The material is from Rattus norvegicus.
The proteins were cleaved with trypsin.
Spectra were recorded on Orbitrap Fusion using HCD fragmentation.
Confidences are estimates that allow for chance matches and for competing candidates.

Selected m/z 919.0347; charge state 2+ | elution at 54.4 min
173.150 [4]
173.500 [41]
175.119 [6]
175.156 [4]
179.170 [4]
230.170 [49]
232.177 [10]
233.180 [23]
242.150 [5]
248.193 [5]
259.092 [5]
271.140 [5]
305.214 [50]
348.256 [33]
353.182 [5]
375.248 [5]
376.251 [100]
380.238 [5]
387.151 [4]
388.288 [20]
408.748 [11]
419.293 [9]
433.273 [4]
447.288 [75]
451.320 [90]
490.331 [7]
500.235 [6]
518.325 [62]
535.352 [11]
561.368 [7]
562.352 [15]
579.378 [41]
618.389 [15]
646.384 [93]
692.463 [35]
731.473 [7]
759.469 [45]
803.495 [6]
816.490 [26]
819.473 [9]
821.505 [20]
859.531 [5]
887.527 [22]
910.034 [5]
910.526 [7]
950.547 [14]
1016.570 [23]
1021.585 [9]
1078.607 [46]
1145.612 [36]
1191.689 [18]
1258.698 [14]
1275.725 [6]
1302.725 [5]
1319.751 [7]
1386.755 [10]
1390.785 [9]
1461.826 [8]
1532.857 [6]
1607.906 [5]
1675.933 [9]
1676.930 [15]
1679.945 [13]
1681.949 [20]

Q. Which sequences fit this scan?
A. [TMTpro]-AAAQLGAEELQK[TMTpro] (confidence 0.99)

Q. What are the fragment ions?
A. 242.150 int(QL); 259.092 int(EE); 271.140 int(AAQ); 305.214 cleaved tag; 348.256 a1; 376.251 b1; 387.151 int(GAEE); 419.293 a2; 447.288 b2; 451.320 y1; 490.331 a3; 500.235 int(EELQ); 518.325 b3; 561.368 y2-H2O; 562.352 y2-NH3; 579.378 y2; 618.389 a4; 646.384 b4; 692.463 y3; 731.473 a5; 759.469 b5; 803.495 y4-H2O; 816.490 b6; 821.505 y4; 859.531 a7; 887.527 b7; 910.034 prec-H2O²⁺; 910.526 prec-NH3²⁺; 950.547 y5; 1016.570 b8; 1021.585 y6; 1078.607 y7; 1145.612 b9; 1191.689 y8; 1258.698 b10; 1302.725 y9-NH3; 1319.751 y9; 1386.755 b11; 1390.785 y10; 1461.826 y11

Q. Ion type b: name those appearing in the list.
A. b1, b2, b3, b4, b5, b6, b7, b8, b9, b10 and b11.

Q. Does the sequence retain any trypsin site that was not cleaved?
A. There are none.

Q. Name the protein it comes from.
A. Golgin subfamily A member 2 (Golga2, Q62839), residues 329 to 340.

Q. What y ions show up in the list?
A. y1, y2, y3, y4, y5, y6, y7, y8, y9, y10 and y11.